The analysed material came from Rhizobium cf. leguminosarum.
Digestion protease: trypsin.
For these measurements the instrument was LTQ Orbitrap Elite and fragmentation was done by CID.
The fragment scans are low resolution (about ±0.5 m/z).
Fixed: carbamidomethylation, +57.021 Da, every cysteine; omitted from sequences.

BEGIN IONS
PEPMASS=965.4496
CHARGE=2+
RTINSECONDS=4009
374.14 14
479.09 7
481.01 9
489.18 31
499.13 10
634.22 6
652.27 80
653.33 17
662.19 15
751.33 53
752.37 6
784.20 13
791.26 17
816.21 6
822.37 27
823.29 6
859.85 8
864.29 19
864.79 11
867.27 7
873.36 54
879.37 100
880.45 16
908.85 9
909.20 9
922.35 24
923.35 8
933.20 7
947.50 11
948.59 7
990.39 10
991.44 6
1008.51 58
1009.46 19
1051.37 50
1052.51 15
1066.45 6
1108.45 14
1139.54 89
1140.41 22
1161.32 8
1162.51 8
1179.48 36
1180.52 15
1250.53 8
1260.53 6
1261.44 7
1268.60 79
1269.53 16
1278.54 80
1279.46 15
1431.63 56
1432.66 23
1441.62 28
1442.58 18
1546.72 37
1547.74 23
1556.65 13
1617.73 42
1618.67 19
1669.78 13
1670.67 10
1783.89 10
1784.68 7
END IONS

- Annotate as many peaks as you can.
  - y3, 374.14
- y4, 489.18
- b5, 499.13
- y5, 652.27
- y5 isotope, 653.33
- b6, 662.19
- y6, 751.33
- y6 isotope, 752.37
- b7, 791.26
- y7, 822.37
- y7 isotope, 823.29
- y15^2+, 873.36
- y8, 879.37
- y8 isotope, 880.45
- y16^2+, 909.20
- b8, 922.35
- b8 isotope, 923.35
- y9-H2O, 990.39
- y9, 1008.51
- y9 isotope, 1009.46
- b9, 1051.37
- b9 isotope, 1052.51
- b10, 1108.45
- y10, 1139.54
- y10 isotope, 1140.41
- b11, 1179.48
- b11 isotope, 1180.52
- b12-H2O, 1260.53
- b12-NH3, 1261.44
- y11, 1268.60
- y11 isotope, 1269.53
- b12, 1278.54
- b12 isotope, 1279.46
- y12, 1431.63
- y12 isotope, 1432.66
- b13, 1441.62
- b13 isotope, 1442.58
- y13, 1546.72
- y13 isotope, 1547.74
- b14, 1556.65
- y14, 1617.73
- y14 isotope, 1618.67
- b15, 1669.78
- b15 isotope, 1670.67
- b16, 1783.89

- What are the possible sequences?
  IAQADYEMEGAVYDLNK - 0.99

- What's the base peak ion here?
  What appears at m/z 879.37 is y8, namely the last 8 residues (GAVYDLNK), charge 1+.